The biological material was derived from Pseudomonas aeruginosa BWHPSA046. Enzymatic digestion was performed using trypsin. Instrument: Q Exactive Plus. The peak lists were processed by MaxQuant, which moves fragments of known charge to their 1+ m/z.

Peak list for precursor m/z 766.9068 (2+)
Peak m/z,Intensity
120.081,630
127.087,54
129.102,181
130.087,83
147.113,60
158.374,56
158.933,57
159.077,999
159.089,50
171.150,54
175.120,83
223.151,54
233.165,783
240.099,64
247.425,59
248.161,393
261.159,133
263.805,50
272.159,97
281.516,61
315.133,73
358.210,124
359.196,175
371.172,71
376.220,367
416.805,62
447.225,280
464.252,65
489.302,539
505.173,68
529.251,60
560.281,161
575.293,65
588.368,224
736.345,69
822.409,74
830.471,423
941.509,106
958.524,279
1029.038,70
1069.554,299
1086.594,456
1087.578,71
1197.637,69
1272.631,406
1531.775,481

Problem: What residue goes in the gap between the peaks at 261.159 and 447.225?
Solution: With a residue mass of 186.064, glutamate (E) with carbamidomethylation matches the gap of 186.066.

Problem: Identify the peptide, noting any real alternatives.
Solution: FLE[+57.0215]QQNQVLQTK (probable, 90%)

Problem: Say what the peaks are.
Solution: 147.113 -> y1 +K, 248.161 -> y2 +T, 376.220 -> y3 +Q, 489.302 -> y4 +L, 588.368 -> y5 +V, 830.471 -> y7 +NQ, 958.524 -> y8 +Q, 1086.594 -> y9 +Q, 1272.631 -> y10 +E[+57.0215], 261.159 -> b2 +FL, 447.225 -> b3 +E[+57.0215], 575.293 -> b4 +Q, 129.102 -> y1-H2O, 130.087 -> y1-NH3, 358.210 -> y3-H2O, 359.196 -> y3-NH3, 941.509 -> y8-NH3, 1069.554 -> y9-NH3, 233.165 -> a2, 120.081 -> Imm-F

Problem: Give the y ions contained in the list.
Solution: y1, y2, y3, y4, y5, y7, y8, y9 and y10.

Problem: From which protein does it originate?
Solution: Keratin, type II cytoskeletal 2 epidermal (KRT2, P35908, Homo sapiens), residues 198 to 209 (not unique: other genes encoding it, 1).

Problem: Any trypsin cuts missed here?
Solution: Missed sites: 0.

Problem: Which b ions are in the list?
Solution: b2, b3 and b4.